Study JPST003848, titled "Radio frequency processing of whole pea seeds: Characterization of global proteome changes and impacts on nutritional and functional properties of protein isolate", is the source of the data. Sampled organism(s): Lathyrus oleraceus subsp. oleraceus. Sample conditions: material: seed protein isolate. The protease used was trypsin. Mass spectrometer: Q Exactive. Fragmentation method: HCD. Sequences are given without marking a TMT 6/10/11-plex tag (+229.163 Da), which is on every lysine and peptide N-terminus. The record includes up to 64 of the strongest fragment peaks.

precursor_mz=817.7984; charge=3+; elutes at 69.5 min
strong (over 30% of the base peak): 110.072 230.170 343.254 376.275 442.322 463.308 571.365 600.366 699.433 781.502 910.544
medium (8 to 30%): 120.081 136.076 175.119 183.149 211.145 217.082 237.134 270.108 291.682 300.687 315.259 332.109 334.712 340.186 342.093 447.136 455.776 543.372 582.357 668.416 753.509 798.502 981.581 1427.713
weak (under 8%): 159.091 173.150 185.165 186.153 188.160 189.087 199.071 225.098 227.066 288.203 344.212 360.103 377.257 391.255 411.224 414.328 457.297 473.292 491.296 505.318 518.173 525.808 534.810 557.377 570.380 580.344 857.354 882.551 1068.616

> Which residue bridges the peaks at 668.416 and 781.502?
For a gap of 113.086, the match is leucine or isoleucine (L/I), with residue mass 113.084.

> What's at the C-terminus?
Lysine, i.e. K.

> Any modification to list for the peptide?
The answer is no.

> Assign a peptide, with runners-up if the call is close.
IVEPLEASEDDLLVVHSK
ID confidence: secure, 99%

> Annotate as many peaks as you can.
230.170 is intact tag, 571.365 is b3, 463.308 is y2, 600.366 is y3, 376.275 is y1, 910.544 is b6, 781.502 is b5, 343.254 is b1, 110.072 is H immonium, 699.433 is y4, 442.322 is b2, 315.259 is a1, 981.581 is b7, 300.687 is y3²⁺, 217.082 is internal-SE, 798.502 is y5, 1427.713 is b11, 668.416 is b4, 340.186 is internal-EPL, 543.372 is a3, 291.682 is y3-H2O²⁺, 447.136 is internal-SEDD, 183.149 is internal-PL-CO, 342.093 is internal-EDD-H2O, 211.145 is internal-PL, 753.509 is a5, 237.134 is internal-VH, 332.109 is internal-SED, 582.357 is y3-H2O, 189.087 is internal-SE-CO, 360.103 is internal-EDD, 225.098 is internal-HS, 199.071 is internal-SE-H2O, 882.551 is a6, 414.328 is a2, 411.224 is internal-PLEA, 1068.616 is b8

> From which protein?
histone deacetylase (KIW84_060565, A0A9D4W001, Pisum sativum), residues 77 to 94.

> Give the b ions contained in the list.
b1, b2, b3, b4, b5, b6, b7, b8 and b11.